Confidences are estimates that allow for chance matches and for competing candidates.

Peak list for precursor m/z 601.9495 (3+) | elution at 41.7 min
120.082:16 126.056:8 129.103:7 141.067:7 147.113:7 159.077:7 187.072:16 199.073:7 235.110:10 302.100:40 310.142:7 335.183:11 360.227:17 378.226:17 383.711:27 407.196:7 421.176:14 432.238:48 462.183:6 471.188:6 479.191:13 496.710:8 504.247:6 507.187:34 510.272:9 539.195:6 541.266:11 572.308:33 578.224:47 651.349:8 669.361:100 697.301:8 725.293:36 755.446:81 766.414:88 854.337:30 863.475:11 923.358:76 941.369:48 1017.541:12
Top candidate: (pyro)-QEEHAFESPPPPDVGGK (99%)
Calculated mass: 1802.8111 Da
Matched intensity: 73%
Backbone bonds with an ion: 10 of 16
Protein: Protrudin (ZFYVE27, Q5T4F4)
Protein positions: 238-254
Protein's organism: Homo sapiens
Order not shown by the fragments: Q1-H4, P12-D13, V14-G16
Assignments: immonium F (120.082), y1-H2O (129.103), y1 (147.113), internal-PPD (310.142), y7(2+) (335.183), y4 (360.227), y8(2+) (383.711), internal-PPPD (407.196), y9(2+) (432.238), b8-H2O(2+) (462.183), b8(2+) (471.188), a4 (479.191), internal-PPPPD (504.247), b4 (507.187), y6 (572.308), b5 (578.224), y7-H2O (651.349), y7 (669.361), a6 (697.301), b6 (725.293), y8 (766.414), b7 (854.337), y9 (863.475), b8-H2O (923.358), b8 (941.369)

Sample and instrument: In terms of species, the sample is from Homo sapiens. Proteins were digested with trypsin. Fragmentation was done with HCD.